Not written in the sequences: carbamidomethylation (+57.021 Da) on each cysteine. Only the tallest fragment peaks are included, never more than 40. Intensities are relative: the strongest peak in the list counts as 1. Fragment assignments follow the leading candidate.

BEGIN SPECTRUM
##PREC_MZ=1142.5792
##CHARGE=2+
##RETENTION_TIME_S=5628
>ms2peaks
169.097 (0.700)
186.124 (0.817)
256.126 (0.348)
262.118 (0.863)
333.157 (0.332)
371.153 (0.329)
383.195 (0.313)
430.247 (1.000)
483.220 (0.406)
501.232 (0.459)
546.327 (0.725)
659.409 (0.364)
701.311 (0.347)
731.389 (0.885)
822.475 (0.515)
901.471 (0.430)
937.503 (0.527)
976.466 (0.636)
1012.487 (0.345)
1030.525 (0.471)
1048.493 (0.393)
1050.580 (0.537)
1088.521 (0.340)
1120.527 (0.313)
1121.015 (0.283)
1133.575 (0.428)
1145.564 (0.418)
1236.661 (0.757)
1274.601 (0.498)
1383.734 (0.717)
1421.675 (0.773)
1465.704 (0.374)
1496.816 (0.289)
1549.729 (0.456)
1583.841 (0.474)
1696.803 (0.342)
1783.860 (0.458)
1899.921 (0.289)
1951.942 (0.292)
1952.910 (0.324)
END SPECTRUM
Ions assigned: {"b5-H2O": 483.220, "b5": 501.232, "y5": 546.327, "y6": 659.409, "b7": 701.311, "y7": 822.475, "y8": 937.503, "b10": 1048.493, "y9": 1050.580, "precursor-H2O++": 1133.575, "y10": 1236.661, "y11": 1383.734, "y12": 1496.816, "y13": 1583.841}
Peptide call: EAGKDEASLFWLDYLGTLQK, 99%
Molecular formula: C105H158N24O33 | Theoretical neutral mass: 2283.1423 Da | Precursor error: +0.7 ppm | Matched intensity: 35% | Protein match: Proteasome subunit beta (Esi_0014_0173, D8LF06) | Protein positions: 110-129 | Species: Ectocarpus siliculosus | Order not fixed by the main ion series: E1-D5, E6-A7, G16-K20
Probable second peptide in the scan: FNAPASFQFEDEGIGPFPWK, 2+, precursor 1142.55. Ions: b2 262.118, b3 333.157, y3 430.247, y6 731.389, y10 1145.564, y11 1274.601, y12 1421.675, y13 1549.729, y14 1696.803

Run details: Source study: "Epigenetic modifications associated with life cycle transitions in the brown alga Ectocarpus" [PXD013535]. Material from Ectocarpus siliculosus was analysed. Sample details: strain: Ec32; material: histones from isolated nuclei; extract: acid-extracted histones, SDS-PAGE gel band, protease digest. The digest was prepared with trypsin. Setup: Q Exactive HF-X, HCD.